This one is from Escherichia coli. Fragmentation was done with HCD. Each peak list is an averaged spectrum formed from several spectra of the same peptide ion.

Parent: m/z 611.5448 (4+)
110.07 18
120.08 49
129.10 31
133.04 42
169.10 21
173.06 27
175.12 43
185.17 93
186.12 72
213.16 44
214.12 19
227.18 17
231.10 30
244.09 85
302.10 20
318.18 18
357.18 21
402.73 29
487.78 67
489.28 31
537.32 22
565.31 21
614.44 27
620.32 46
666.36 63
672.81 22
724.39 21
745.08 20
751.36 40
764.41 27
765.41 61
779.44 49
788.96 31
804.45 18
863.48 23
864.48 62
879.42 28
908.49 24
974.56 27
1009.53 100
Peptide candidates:
1. HRPQTLALGVC(cam)NGC(cam)QMMSNLR (confidence 90%)
Elemental formula: C98H167N35O30S4
Share of listed intensity explained: 24%
Bonds covered: 7 of 20
Source protein: Phosphoribosylformylglycinamidine synthase (purL, P15254)
Location: 1125-1145
Taxon: Escherichia coli
Residues the ladder does not order: H1-A7, L8-G9, C11-C14, S18-L20
Ions assigned: 175.12 y1, 489.28 y4, 751.36 y6, 879.42 y7, 804.45 b7, 402.73 b7++, 974.56 b9, 487.78 b9++, 537.32 b10++, 110.07 immonium H, 133.04 immonium C(cam)